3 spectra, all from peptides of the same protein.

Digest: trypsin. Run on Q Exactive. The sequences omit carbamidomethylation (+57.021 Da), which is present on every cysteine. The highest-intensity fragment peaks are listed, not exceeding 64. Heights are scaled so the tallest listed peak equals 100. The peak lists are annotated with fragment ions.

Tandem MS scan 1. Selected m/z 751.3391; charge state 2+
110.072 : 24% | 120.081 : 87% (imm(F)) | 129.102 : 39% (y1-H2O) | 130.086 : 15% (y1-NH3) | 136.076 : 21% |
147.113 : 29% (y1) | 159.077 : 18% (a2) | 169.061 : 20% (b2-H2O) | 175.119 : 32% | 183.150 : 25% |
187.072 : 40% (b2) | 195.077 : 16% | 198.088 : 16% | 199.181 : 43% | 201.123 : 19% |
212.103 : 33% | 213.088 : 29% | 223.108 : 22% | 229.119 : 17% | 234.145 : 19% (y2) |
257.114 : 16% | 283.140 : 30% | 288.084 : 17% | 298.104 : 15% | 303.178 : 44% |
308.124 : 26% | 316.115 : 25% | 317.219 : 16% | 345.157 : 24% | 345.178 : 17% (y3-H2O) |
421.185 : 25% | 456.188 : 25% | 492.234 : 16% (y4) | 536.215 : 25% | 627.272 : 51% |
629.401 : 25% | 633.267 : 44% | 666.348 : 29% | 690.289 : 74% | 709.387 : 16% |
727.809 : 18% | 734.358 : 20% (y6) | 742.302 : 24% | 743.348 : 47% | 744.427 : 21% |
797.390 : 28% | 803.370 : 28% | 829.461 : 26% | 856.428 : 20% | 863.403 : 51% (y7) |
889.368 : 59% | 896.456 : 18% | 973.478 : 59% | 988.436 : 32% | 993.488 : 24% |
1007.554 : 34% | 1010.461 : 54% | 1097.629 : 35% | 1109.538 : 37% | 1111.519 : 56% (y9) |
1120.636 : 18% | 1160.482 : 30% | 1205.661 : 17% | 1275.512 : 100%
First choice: EGGFTFEELEESK - 99%
Probable co-eluting peptide: KGNLLATMAQNPDVMGYEGIK (3+, m/z 750.71): 317.219 -> y3; 666.348 -> y6; 797.390 -> y7; 829.461 -> b8; 896.456 -> y8

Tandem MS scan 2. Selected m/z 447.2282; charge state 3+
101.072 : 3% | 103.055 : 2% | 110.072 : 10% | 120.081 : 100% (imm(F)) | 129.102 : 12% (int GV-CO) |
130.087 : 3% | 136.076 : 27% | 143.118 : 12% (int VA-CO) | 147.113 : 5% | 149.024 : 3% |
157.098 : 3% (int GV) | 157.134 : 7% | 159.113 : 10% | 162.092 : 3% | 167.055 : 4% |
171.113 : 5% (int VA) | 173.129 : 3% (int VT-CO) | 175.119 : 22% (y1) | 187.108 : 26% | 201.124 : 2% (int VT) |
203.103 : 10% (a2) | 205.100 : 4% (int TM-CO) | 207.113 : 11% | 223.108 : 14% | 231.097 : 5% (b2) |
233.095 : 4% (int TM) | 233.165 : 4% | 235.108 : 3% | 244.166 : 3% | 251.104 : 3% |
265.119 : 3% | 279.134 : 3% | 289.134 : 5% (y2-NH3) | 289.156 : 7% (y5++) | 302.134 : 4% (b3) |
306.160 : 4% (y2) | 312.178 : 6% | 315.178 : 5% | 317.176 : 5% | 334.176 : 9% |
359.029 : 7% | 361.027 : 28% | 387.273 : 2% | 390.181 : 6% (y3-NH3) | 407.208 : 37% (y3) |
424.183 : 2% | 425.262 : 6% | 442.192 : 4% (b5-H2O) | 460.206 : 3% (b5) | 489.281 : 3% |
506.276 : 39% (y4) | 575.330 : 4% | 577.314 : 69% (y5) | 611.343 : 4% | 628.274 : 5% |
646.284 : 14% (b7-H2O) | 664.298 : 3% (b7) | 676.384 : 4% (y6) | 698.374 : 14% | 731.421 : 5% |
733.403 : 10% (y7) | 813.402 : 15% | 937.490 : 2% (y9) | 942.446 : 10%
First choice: TEATGFGVAVTMR - 99%
Probable co-eluting peptide: FSYEDSWLHR (3+, m/z 447.21): 235.108 -> b2; 312.178 -> y2; 425.262 -> y3; 611.343 -> y4; 698.374 -> y5; 813.402 -> y6; 942.446 -> y7

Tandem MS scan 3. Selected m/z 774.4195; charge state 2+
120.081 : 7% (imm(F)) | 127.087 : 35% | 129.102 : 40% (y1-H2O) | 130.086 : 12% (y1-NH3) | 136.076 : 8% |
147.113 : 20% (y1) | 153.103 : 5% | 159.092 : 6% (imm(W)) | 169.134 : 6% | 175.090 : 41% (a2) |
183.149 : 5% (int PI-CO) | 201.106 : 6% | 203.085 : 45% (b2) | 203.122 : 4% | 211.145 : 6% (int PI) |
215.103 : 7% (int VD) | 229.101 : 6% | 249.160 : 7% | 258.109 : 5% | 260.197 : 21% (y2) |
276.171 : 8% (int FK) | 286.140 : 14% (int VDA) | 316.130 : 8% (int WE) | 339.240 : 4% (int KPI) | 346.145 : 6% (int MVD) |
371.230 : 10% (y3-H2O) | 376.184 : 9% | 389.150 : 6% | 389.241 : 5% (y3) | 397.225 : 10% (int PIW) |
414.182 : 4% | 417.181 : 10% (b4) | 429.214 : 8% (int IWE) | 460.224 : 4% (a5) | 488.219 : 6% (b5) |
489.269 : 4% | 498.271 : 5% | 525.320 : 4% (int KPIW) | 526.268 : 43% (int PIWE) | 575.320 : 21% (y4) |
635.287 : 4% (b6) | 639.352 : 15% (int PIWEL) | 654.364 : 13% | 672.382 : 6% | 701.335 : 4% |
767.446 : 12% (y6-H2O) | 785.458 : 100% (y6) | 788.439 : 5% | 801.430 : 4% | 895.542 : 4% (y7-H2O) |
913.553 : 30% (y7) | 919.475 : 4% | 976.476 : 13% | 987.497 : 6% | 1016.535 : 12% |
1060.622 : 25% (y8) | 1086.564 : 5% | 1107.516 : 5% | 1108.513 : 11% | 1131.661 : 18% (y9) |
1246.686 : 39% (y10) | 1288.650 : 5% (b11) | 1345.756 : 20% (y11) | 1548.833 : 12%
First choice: AMVDAFKPIWELK - 99%

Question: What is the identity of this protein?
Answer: Glutamate dehydrogenase (gluD, A0A0B7GUB4, Treponema phagedenis).

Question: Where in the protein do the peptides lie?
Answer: TEATGFGVAVTMR (188-200), EGGFTFEELEESK (256-268), AMVDAFKPIWELK (380-392).

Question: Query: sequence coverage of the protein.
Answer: Coverage by residue: 39 of 421 (9%).